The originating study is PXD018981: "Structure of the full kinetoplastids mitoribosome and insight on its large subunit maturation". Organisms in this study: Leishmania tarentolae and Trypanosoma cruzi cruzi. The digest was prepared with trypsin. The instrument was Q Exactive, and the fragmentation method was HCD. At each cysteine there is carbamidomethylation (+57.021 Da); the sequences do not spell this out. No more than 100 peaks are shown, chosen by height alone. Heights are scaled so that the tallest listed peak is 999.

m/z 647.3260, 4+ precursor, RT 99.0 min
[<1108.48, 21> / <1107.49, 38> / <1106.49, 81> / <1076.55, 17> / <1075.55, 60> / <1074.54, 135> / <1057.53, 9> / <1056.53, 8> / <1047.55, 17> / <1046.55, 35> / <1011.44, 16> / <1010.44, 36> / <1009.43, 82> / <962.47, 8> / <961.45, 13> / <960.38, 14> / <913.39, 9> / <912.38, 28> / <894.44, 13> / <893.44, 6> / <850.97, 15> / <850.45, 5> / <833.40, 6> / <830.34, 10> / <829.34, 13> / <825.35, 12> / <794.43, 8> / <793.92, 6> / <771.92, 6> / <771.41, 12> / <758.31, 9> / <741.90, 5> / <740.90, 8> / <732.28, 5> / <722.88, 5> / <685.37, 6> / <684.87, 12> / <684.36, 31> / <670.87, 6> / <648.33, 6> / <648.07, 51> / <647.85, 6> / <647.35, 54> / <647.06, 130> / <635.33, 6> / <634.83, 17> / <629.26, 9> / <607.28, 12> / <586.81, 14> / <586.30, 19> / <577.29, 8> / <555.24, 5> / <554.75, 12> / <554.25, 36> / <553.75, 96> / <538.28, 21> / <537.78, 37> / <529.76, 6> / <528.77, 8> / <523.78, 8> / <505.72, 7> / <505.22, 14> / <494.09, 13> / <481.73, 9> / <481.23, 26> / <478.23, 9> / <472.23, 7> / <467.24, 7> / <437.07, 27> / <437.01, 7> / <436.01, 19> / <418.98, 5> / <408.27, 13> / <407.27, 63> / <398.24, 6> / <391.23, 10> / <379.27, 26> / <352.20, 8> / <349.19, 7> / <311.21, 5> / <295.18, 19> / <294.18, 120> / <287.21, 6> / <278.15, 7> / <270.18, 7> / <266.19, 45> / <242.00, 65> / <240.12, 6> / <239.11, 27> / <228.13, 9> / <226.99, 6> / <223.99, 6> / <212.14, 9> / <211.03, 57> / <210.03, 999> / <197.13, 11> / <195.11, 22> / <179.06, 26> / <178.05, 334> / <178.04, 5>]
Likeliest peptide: EGRPHGAQQLPPVIPPSSMEEAMK
Conf.: probable
PTMs: none
Elemental formula: C111H180N32O35S2
Calculated mass: 2585.2730 Da
Matched intensity: 36%
Cleavages seen: 15 of 23
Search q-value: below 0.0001
Species: Leishmania tarentolae
Measured neutral mass: 2585.275 Da
Assignments: 1074.54 -> b10 | 294.18 -> int. PPV | 553.75 -> y10++ | 1009.43 -> y9 | 1106.49 -> y10 | 407.27 -> int. LPPV | 1075.55 -> b10 isotope | 1107.49 -> y10 isotope | 537.78 -> b10++ | 554.25 -> y10++ isotope | 1010.44 -> y9 isotope | 1046.55 -> a10 | 684.36 -> b13++ | 912.38 -> y8 | 481.23 -> b9++ | 538.28 -> b10++ isotope | 1108.48 -> y10 2nd isotope | 295.18 -> int. PPV isotope | 586.30 -> b11++ | 634.83 -> b12++ | 1047.55 -> a10 isotope | 1076.55 -> b10 2nd isotope | 1011.44 -> y9 2nd isotope | 586.81 -> b11++ isotope | 505.22 -> y9++ | 408.27 -> int. LPPV isotope | 554.75 -> y10++ 2nd isotope | 684.87 -> b13++ isotope | 825.35 -> y7 | 607.28 -> y5 | 481.73 -> b9++ isotope | 913.39 -> y8 isotope | 1057.53 -> b10-NH3 | 629.26 -> int. PPSSME | 478.23 -> y4 | 577.29 -> b5 | 528.77 -> b10-H2O++ | 1056.53 -> b10-H2O | 740.90 -> b14++ | 278.15 -> y2 | 505.72 -> y9++ isotope | 472.23 -> b9-H2O++ | 349.19 -> y3 | 685.37 -> b13++ 2nd isotope | 635.33 -> b12++ isotope | 833.40 -> b8